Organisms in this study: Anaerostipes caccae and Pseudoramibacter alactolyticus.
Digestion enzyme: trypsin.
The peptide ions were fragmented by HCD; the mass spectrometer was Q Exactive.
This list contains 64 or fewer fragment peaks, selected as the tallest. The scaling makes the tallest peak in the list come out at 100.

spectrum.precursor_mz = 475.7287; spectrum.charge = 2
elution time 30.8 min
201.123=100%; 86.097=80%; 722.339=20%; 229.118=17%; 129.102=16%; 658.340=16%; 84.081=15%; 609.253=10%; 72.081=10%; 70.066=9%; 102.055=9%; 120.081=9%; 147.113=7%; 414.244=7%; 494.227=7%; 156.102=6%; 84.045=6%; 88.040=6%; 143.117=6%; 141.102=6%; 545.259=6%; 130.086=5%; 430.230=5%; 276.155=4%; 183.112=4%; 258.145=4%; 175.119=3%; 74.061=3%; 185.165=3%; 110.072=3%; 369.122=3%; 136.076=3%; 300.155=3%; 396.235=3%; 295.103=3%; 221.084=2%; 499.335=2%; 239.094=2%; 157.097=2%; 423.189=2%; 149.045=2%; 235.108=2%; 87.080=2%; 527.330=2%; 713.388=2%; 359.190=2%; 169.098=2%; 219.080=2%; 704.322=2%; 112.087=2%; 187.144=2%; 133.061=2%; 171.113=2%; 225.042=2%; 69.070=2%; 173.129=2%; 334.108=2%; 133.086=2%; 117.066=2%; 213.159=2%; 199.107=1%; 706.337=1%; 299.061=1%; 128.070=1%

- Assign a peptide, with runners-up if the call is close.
  DILDAM[Oxidation]EK (confidence 99%)

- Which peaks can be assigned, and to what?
  201.123 -> a2 | 86.097 -> Imm-L/I | 722.339 -> y6 | 229.118 -> b2 | 129.102 -> y1-H2O | 658.340 -> y6-CH4SO | 84.081 -> Imm-K-NH3 | 609.253 -> y5 | 102.055 -> Imm-E | 147.113 -> y1 | 494.227 -> y4 | 84.045 -> Imm-E-H2O | 88.040 -> a1 | 545.259 -> y5-CH4SO | 130.086 -> y1-NH3 | 430.230 -> y4-CH4SO | 276.155 -> y2 | 258.145 -> y2-H2O | 300.155 -> LDA internal | 423.189 -> y3 | 359.190 -> y3-CH4SO | 219.080 -> AM[Oxidation] internal | 704.322 -> y6-H2O | 334.108 -> DAM[Oxidation] internal

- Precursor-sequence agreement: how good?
  The deviation from the calculated m/z of 475.7286 is +0.2 ppm.

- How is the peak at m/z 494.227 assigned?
  At m/z 494.227: y4, corresponding to the last 4 residues (AMEK), charge 1+.

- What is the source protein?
  Glycerol kinase (glpK, E6MJW5, Pseudoramibacter alactolyticus), residues 388 to 395.